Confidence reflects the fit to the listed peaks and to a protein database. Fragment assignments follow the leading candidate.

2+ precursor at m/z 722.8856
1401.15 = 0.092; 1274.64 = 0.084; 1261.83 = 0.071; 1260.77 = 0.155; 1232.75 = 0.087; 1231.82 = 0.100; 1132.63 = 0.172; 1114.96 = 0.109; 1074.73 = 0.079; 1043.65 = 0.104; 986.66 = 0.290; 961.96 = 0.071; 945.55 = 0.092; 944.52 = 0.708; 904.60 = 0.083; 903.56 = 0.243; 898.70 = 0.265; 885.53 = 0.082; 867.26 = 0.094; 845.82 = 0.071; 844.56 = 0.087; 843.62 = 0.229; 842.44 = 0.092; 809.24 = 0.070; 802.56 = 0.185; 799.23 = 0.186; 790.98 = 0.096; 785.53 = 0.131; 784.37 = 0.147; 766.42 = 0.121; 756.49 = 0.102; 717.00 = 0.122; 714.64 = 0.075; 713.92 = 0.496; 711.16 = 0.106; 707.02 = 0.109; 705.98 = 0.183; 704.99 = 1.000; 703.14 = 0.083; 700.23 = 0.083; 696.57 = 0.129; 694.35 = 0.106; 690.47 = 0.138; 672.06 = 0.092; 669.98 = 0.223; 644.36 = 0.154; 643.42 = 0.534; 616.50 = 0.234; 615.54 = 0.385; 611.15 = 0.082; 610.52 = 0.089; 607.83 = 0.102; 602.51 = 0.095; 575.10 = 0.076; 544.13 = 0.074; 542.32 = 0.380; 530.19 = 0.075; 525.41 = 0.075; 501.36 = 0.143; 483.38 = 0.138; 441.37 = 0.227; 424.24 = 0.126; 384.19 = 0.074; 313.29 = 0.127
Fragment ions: 313.29: y2 +QR(+10); 441.37: y3 +Q; 542.32: y4 +T; 643.42: y5 +T; 756.49: y6 +L; 843.62: y7 +S; 944.52: y8 +T; 1043.65: y9 +V; 1231.82: y11 +TS; 501.36: b5; 602.51: b6 +T; 802.56: b8 +SL; 903.56: b9 +T; 1132.63: b11 +TQ; 1260.77: b12 +Q; 525.41: y4-NH3; 384.19: b4-H2O; 483.38: b5-H2O; 885.53: b9-H2O; 986.66: b10-H2O; 713.92: precursor-H2O++; 644.36: y5 isotope; 844.56: y7 isotope; 904.60: b9 isotope; 945.55: y8 isotope; 1232.75: y11 isotope; 1261.83: b12 isotope
Proposed sequence: NVTSVTSLTTQQR(+10) (secure, 99%)
Mods: a heavy SILAC label on R13
Theoretical neutral mass: 1443.7557 Da
Precursor error: +0.7 ppm
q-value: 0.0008
From protein: Myb-binding protein 1A (Mybbp1a, Q7TPV4)
Residues: 556-568
Species: Mus musculus
Order not fixed by the main ion series: N1-V2, T3-S4

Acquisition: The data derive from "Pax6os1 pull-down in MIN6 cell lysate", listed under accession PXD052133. Material from Mus musculus was analysed. Sample details: strain: MIN6; material: cell lysate; treatment: RNA pull-down; bait: Pax6os1 (heavy) mixed with Slc16a1 3' UTR control (light). Cleaved with trypsin. The mass spectrometer used was Orbitrap Fusion, with CID as the fragmentation method. Fragment m/z values are accurate only to about 0.5.